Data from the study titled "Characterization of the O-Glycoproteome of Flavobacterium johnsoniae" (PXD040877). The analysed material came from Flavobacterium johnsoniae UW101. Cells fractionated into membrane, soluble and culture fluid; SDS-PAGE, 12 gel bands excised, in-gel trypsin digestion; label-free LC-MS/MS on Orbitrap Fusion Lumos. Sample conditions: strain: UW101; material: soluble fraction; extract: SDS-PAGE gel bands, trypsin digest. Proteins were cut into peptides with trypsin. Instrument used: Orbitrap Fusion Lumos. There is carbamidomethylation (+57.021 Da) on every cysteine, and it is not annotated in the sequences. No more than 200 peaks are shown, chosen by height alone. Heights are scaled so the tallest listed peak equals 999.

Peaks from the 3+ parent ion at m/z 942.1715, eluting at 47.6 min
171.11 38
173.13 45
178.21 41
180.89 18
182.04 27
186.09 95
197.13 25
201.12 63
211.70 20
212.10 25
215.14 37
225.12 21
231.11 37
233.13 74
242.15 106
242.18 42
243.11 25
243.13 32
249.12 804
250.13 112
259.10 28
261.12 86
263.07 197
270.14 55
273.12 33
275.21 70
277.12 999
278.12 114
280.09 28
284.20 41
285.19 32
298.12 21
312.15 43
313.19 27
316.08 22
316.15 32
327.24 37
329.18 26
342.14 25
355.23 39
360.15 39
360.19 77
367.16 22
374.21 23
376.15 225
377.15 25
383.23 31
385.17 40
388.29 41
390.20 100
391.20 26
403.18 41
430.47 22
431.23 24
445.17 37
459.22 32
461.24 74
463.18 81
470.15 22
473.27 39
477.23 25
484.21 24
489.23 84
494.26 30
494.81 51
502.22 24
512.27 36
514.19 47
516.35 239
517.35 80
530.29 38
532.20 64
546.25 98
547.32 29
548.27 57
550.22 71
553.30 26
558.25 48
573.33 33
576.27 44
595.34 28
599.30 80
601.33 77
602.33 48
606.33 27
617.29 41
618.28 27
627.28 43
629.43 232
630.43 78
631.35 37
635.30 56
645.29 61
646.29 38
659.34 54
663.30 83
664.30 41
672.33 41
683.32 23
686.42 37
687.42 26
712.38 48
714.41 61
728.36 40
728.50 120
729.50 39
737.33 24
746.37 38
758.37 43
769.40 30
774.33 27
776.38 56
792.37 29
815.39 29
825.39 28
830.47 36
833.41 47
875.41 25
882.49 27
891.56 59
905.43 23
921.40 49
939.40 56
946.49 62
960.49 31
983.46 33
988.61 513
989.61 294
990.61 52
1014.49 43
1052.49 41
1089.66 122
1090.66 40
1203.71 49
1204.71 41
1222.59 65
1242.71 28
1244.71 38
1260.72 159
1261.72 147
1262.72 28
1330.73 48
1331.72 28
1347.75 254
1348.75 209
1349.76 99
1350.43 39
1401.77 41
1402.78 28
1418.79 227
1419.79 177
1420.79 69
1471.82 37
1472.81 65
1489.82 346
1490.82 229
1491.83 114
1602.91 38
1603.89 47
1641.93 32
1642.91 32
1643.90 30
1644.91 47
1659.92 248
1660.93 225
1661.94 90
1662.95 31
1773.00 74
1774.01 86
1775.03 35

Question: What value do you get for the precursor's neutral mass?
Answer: 2823.493 Da. Working: subtract the proton mass 1.00728 from the m/z, then multiply by 3.

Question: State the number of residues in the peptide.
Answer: 27 residues long.

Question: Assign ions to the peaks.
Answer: 275.21 -> y2 +KK; 388.29 -> y3 +L; 516.35 -> y5 +GA; 629.43 -> y6 +L; 728.50 -> y7 +V; 891.56 -> y8 +Y; 988.61 -> y9 +P; 494.81 -> y9^2+; 1089.66 -> y10 +T; 1203.71 -> y11 +N; 1260.72 -> y12 +G; 1347.75 -> y13 +S; 1418.79 -> y14 +A; 1489.82 -> y15 +A; 1602.91 -> y16 +I; 1659.92 -> y17 +G; 830.47 -> y17^2+; 1773.00 -> y18 +I; 277.12 -> b2 +FE; 390.20 -> b3 +I; 477.23 -> b4 +S; 792.37 -> b7 +SLD; 939.40 -> b8 +M[Oxidation]; 1052.49 -> b9 +I; 1222.59 -> b11 +IG; 1242.71 -> y12-H2O; 1330.73 -> y13-NH3; 1401.77 -> y14-NH3; 1471.82 -> y15-H2O; 1472.81 -> y15-NH3; 1641.93 -> y17-H2O; 259.10 -> b2-H2O; 459.22 -> b4-H2O; 546.25 -> b5-H2O; 659.34 -> b6-H2O; 875.41 -> b8-CH4SO; 921.40 -> b8-H2O; 249.12 -> a2; 171.11 -> internal IG; 173.13 -> internal IS-CO; 201.12 -> internal IS; 215.14 -> internal EI-CO; 225.12 -> internal EI-H2O; 233.13 -> internal M[Oxidation]I-CO; 242.15 -> internal GIA; 242.18 -> internal LK; 243.13 -> internal EI; 261.12 -> internal M[Oxidation]I; 263.07 -> internal DM[Oxidation]; 273.12 -> internal GNT; 284.20 -> internal IIG; 313.19 -> internal GIAA; 316.15 -> internal SLD; 355.23 -> internal IGIA; 360.15 -> internal SGNT; 360.19 -> internal PYV; 374.21 -> internal M[Oxidation]II; 376.15 -> internal LDM[Oxidation]; 403.18 -> internal SSLD; 431.23 -> internal M[Oxidation]IIG; 461.24 -> internal TPYV; 463.18 -> internal SLDM[Oxidation]; 473.27 -> internal PYVL; 489.23 -> internal LDM[Oxidation]I; 530.29 -> internal PYVLG; 601.33 -> internal PYVLGA; 250.13 -> a2 13C; 278.12 -> b2 13C; 377.15 -> internal LDM[Oxidation] 13C; 391.20 -> b3 13C; 517.35 -> y5 13C; 602.33 -> internal PYVLGA 13C; 630.43 -> y6 13C; 729.50 -> y7 13C; 989.61 -> y9 13C; 990.61 -> y9 13C2; 1090.66 -> y10 13C; 1204.71 -> y11 13C; 1261.72 -> y12 13C; 1262.72 -> y12 13C2; 1331.72 -> y13-NH3 13C; 1348.75 -> y13 13C; 1349.76 -> y13 13C2; 1402.78 -> y14-NH3 13C; 1419.79 -> y14 13C; 1420.79 -> y14 13C2; 1490.82 -> y15 13C; 1491.83 -> y15 13C2; 1660.93 -> y17 13C; 1661.94 -> y17 13C2; 1662.95 -> y17 13C3; 1774.01 -> y18 13C; 1775.03 -> y18 13C2

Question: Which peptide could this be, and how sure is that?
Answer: FEISSLDM[Oxidation]IIGIAASGNTPYVLGALKK - high, 99%

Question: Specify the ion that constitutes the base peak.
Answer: m/z 277.12 is labelled b2, which refers to the first 2 residues (FE), charge 1+.